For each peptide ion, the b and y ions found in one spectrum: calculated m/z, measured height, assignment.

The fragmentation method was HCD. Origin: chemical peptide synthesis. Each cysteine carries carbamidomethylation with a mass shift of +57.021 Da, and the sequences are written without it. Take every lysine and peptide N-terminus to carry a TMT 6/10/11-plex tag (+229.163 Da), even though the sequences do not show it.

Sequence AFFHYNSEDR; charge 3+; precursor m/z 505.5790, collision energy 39
175.12	410	y1
290.15	200	y2
301.21	280	b1
366.71	160	b4^2
419.19	20	y3
448.28	819	b2
460.70	60	y7^2
506.22	160	y4
548.77	10	b7^2
595.34	999	b3
620.26	370	y5
732.40	100	b4
783.33	420	y6
920.39	40	y7

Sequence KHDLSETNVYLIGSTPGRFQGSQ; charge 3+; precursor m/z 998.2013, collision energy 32
147.08	150	y1
234.11	20	y2
291.13	10	y3
362.75	20	b2^2
420.26	240	b3^2
438.72	20	y8^2
476.80	70	b4^2
520.32	60	b5^2
584.84	120	b6^2
587.43	50	b1
635.36	120	b7^2
692.39	999	b8^2
724.49	10	b2
741.92	999	b9^2
823.45	899	b10^2
839.51	50	b3
876.43	290	y8
879.99	480	b11^2
936.54	140	b12^2
952.60	20	b4
965.05	50	b13^2
977.48	80	y9
1064.51	120	y10
1077.54	20	y20^2
1121.53	500	y11
1168.67	20	b6
1234.62	260	y12
1347.70	130	y13
1351.74	20	b20^2
1510.76	90	y14

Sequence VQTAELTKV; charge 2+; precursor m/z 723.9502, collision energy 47
329.24	999	b1
457.30	589	b2
475.34	240	y2
558.34	320	b3
576.39	200	y3
629.38	240	b4
689.48	100	y4
758.42	420	b5
818.52	40	y5
871.51	100	b6
889.56	50	y6
972.56	50	b7
990.60	40	y7
1118.66	30	y8

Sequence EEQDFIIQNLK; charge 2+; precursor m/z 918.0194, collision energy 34
359.21	350	b1
376.28	689	y1
488.26	320	b2
489.36	260	y2
603.40	380	y3
616.31	220	b3
731.34	999	b4
731.46	390	y4
844.55	400	y5
878.41	509	b5
957.63	170	y6
991.49	509	b6
1104.58	240	b7
1219.72	80	y8
1232.64	130	b8
1346.68	80	b9
1459.76	60	b10
1476.83	30	y10

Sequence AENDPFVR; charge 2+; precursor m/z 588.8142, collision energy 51
175.12	729	y1
274.19	110	y2
301.21	270	b1
421.26	40	y3
430.25	360	b2
518.31	999	y4
544.29	340	b3
659.32	909	b4
756.37	30	b5

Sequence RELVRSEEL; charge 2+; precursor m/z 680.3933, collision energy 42
132.10	370	y1
261.14	101	y2
364.24	135	b4^2
386.27	640	b1
442.29	595	b5^2
477.22	34	y4
485.80	180	b6^2
515.31	393	b2
550.32	752	b7^2
614.85	999	b8^2
628.40	180	b3
633.32	146	y5
727.47	270	b4
732.39	337	y6
845.47	382	y7
974.52	561	y8

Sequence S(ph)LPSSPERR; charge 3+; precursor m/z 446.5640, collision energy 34
166.11	999	y2^2
175.12	500	y1
279.16	500	y4^2
322.68	200	y5^2
331.22	150	y2
366.19	40	y6^2
397.17	260	b1
414.72	849	y7^2
460.26	60	y3
471.26	240	y8^2
510.25	220	b2
557.32	290	y4
582.29	60	b8^2
644.35	60	y5
694.34	40	b4
731.38	60	y6
828.43	40	y7
1007.46	30	b7

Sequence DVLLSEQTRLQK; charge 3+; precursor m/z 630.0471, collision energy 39
345.20	999	b1
376.28	894	y1
444.27	473	b2
501.82	210	y6^2
504.33	315	y2
557.35	631	b3
609.85	105	y8^2
617.42	315	y3
636.36	105	b9^2
666.40	158	y9^2
670.43	315	b4
722.94	158	y10^2
756.93	53	b11^2
757.47	210	b5
772.47	315	y11^2
886.51	158	b6
1014.57	53	b7

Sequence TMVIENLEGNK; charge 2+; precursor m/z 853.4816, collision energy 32
331.22	476	b1
376.28	428	y1
462.26	761	b2
490.32	143	y2
547.34	761	y3
561.33	999	b3
674.41	476	b4
676.38	428	y4
789.47	238	y5
803.45	476	b5
903.51	380	y6
917.50	333	b6
1030.58	285	b7
1032.55	523	y7
1145.64	476	y8
1159.62	285	b8
1216.64	48	b9
1244.70	190	y9
1330.69	95	b10
1375.75	190	y10

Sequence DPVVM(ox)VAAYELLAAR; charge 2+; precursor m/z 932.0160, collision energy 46
175.12	340	y1
246.16	50	y2
317.19	120	y3
345.20	999	b1
430.28	50	y4
442.25	210	b2
541.32	260	b3
543.36	150	y5
640.39	190	b4
672.40	30	y6
787.42	50	b5
835.47	30	y7
906.50	30	y8
977.54	40	y9
1076.61	40	y10

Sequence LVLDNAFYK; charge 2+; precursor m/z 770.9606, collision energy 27
343.25	609	b1
376.28	390	y1
442.32	659	b2
539.34	370	y2
555.41	350	b3
670.43	999	b4
686.41	250	y3
757.44	160	y4
784.48	150	b5
855.51	200	b6
871.49	729	y5
986.51	280	y6
1002.58	180	b7
1099.60	490	y7
1165.65	190	b8
1198.67	340	y8

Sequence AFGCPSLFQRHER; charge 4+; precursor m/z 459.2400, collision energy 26
175.12	30	y1
301.21	40	b1
390.54	190	y9^3
436.73	50	y6^2
443.89	10	y10^3
448.28	120	b2
493.27	80	y7^2
505.30	250	b3
536.79	160	y8^2
585.31	999	y9^2
665.33	90	b4